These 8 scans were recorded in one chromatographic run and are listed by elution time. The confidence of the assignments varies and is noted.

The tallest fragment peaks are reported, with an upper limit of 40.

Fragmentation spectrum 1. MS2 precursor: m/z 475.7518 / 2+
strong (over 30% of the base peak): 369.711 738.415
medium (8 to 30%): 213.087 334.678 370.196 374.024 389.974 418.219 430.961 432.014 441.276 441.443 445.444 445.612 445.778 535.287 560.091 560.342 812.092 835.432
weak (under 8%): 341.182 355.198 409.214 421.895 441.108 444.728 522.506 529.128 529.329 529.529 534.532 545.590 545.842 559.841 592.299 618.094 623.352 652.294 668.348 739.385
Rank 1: PDPAKSAPAP
Chance of being right: 75%
Annotated peaks: 213.09 (b2), 355.20 (y4), 369.71 (y8^2+), 409.21 (b9-H2O^2+), 418.22 (b9^2+), 623.35 (y7-H2O), 738.42 (y8), 835.43 (b9)

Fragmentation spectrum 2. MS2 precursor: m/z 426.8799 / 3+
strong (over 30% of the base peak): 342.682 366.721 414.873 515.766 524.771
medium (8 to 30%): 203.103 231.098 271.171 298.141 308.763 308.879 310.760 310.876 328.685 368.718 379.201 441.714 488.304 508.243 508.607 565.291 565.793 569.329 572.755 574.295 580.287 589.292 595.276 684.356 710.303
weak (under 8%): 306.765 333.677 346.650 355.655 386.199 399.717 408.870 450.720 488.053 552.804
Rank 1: TEKPIDSETKM
Chance of being right: 99%
Annotated peaks: 203.10 (a2), 231.10 (b2), 298.14 (y5^2+), 333.68 (b6-H2O^2+), 342.68 (b6^2+), 346.65 (y6-H2O^2+), 355.66 (y6^2+), 379.20 (y3), 386.20 (b7^2+), 441.71 (b8-H2O^2+), 450.72 (b8^2+), 508.24 (y4), 515.77 (y9-H2O^2+), 524.77 (y9^2+), 565.29 (b10^2+), 565.79 (b10^2+ isotope), 569.33 (b5), 580.29 (y10-H2O^2+), 589.29 (y10^2+), 595.28 (y5), 684.36 (b6), 710.30 (y6)

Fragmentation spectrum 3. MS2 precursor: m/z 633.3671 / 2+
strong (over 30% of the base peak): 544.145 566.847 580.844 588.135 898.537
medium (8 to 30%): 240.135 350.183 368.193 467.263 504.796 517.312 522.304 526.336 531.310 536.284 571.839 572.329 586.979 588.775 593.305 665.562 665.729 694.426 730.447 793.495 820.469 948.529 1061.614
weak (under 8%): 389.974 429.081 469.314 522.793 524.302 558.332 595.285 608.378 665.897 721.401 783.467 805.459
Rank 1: [Gln->pyro-Glu]-QKQPAGKVQIVS
Chance of being right: 99%
Annotated peaks: 240.14 (b2), 350.18 (b3-H2O), 368.19 (b3), 469.31 (int KVQI), 504.80 (y10-H2O^2+), 522.30 (b10-H2O^2+), 522.79 (b10-NH3^2+), 531.31 (b10^2+), 536.28 (b5), 571.84 (b11-H2O^2+), 572.33 (b11-NH3^2+), 580.84 (b11^2+), 593.31 (b6), 721.40 (b7), 730.45 (y7), 783.47 (y8-H2O), 820.47 (b8), 898.54 (y9), 948.53 (b9), 1061.61 (b10)

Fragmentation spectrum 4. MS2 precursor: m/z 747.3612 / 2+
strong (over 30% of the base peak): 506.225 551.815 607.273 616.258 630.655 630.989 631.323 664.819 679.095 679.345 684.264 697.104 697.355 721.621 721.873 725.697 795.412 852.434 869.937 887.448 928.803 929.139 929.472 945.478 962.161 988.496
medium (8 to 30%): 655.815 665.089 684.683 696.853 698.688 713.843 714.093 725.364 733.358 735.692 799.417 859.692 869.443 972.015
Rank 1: LVNKESSETPDQF
Chance of being right: 90%
Annotated peaks: 506.23 (y4), 607.27 (y5), 655.82 (b12-H2O^2+), 664.82 (b12^2+), 869.44 (b8-H2O), 887.45 (b8), 988.50 (b9)

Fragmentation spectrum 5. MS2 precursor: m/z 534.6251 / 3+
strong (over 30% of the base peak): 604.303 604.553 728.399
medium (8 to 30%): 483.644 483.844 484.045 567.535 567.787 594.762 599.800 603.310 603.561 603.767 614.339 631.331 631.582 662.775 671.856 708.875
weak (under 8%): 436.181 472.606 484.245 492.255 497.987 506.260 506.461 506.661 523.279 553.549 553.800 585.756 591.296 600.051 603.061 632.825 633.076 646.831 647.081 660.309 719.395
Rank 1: GKDLMEKVKSPELQ
Chance of being right: 60%
Annotated peaks: 671.86 (b12^2+), 708.88 (y12^2+), 719.40 (b13-H2O^2+), 728.40 (b13^2+)

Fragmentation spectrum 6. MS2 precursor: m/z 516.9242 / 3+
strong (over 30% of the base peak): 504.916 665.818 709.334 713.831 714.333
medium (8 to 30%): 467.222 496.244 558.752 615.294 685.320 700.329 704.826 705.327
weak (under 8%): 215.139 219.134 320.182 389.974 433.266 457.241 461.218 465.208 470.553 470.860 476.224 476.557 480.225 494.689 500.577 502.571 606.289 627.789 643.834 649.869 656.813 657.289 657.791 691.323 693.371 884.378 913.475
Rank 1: GHFTEEDKATITSL
Chance of being right: 90%
Annotated peaks: 219.13 (y2), 320.18 (y3), 433.27 (y4), 558.75 (b10^2+), 606.29 (b11-H2O^2+), 615.29 (b11^2+), 656.81 (b12-H2O^2+), 665.82 (b12^2+), 700.33 (b13-H2O^2+), 709.33 (b13^2+)

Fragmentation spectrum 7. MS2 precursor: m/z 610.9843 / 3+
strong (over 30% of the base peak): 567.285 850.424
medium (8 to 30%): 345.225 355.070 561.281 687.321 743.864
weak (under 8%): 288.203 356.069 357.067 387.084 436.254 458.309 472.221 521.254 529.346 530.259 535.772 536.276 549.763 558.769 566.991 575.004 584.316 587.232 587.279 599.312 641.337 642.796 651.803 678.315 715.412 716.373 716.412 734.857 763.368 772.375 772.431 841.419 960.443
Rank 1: EDM[Oxidation]IRLGDLNEAGILR
Chance of being right: 85%
Annotated peaks: 288.20 (y2), 458.31 (y4), 521.25 (b9-H2O^2+), 529.35 (y5), 530.26 (b9^2+), 587.28 (b10^2+), 642.80 (b11-H2O^2+), 651.80 (b11^2+), 678.32 (b12-H2O^2+), 687.32 (b12^2+), 763.37 (b14-H2O^2+), 772.38 (b14^2+), 772.43 (y7)

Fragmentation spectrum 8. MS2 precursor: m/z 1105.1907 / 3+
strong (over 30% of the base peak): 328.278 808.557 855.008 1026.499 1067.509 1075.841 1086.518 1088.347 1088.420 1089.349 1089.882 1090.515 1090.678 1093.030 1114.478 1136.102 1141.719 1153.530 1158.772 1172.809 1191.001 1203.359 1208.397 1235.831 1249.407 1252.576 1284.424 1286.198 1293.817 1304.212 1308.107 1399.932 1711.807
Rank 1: unassigned

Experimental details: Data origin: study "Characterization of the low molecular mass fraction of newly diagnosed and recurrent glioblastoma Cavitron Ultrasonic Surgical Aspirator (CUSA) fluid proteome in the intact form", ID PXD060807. Sample: Homo sapiens. Pilot peptidomic study of the low molecular mass (<10 kDa) fraction of ultrasonic surgical aspirator (CUSA) fluid from newly diagnosed and recurrent glioblastoma. Fluid was pooled by tumor state and collection zone: tumor core, the 5-ALA fluorescent periphery and the non-fluorescent periphery. Each of the six pools was analysed intact by LC-MS in technical triplicate. The sample: material: CUSA fluid from 5-ALA positive periphery; clinical group: newly diagnosed glioblastoma; extract: <10 kDa filtrate, intact peptides (FASP); pooling: pooled across patients. These peptides were analyzed without prior protease digestion. For these measurements the instrument was LTQ Orbitrap Elite.